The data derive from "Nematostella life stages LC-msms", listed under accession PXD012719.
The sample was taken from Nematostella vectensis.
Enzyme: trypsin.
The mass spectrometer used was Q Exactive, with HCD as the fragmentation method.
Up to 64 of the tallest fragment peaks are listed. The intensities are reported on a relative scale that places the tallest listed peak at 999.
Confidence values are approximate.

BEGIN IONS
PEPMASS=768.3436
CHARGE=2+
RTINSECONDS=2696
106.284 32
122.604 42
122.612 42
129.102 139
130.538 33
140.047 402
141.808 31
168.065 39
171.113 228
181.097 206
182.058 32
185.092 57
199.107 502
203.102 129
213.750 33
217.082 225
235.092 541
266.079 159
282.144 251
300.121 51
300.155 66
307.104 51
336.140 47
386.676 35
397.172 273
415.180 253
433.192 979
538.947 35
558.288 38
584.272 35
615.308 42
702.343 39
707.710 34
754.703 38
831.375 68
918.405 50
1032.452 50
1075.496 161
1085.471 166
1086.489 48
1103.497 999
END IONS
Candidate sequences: {"KATGAEGSESGGAPTTD": "firm, 99%"}
Mods: none
Error: -1.3 ppm
Intensity explained: 74%
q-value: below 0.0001
Neutral mass: 1534.673 Da
Order taken from the database: K1-E6, T16-D17
Annotated peaks: 1103.497 (b13) | 433.192 (y4) | 235.092 (y2) | 199.107 (PT internal) | 415.180 (y4-H2O) | 282.144 (PTT-H2O internal) | 171.113 (PT-CO internal) | 217.082 (y2-H2O) | 181.097 (PT-H2O internal) | 1075.496 (a13) | 203.102 (TT internal) | 831.375 (b9) | 300.155 (PTT internal) | 185.092 (TT-H2O internal) | 918.405 (b10) | 1032.452 (b12) | 336.140 (y3) | 615.308 (b7) | 702.343 (b8) | 558.288 (b6)